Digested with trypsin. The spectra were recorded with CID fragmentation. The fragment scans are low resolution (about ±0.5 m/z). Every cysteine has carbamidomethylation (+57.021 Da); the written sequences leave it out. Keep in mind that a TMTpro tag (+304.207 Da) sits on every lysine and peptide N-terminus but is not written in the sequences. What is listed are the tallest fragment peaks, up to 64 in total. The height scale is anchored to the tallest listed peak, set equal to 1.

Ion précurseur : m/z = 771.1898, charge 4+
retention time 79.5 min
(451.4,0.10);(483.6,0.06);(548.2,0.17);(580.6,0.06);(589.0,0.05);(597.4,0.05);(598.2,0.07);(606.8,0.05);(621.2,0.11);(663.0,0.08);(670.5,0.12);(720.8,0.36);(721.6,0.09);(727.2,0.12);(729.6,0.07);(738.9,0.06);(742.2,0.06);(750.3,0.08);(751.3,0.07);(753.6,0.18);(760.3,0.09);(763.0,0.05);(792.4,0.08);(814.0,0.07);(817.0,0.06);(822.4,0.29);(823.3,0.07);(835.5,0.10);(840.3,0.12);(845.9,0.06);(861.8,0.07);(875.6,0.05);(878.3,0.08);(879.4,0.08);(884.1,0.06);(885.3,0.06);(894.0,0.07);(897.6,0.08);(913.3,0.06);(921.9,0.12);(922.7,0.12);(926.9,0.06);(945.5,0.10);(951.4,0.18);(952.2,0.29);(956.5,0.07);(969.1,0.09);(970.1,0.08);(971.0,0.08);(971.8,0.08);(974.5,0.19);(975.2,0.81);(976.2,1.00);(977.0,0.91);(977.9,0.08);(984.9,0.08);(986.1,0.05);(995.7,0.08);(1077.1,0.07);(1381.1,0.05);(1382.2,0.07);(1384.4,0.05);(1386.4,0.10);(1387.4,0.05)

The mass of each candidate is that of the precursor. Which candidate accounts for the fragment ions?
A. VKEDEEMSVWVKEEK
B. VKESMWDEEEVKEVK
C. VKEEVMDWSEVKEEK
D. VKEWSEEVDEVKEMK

C; VKEEVMDWSEVKEEK. Matches among the b and y ions: 8 for A, 5 for B, 14 for C and 5 for D.

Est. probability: 99%
Matched peaks: {"451.4": "y(1)", "621.2": "y(5)²⁺", "822.4": "y(8)²⁺", "879.4": "y(9)²⁺", "945.5": "y(10)²⁺", "548.2": "b(4)²⁺", "597.4": "b(5)²⁺", "663.0": "b(6)²⁺", "720.8": "b(7)²⁺", "921.9": "b(10)²⁺", "971.0": "b(11)²⁺"}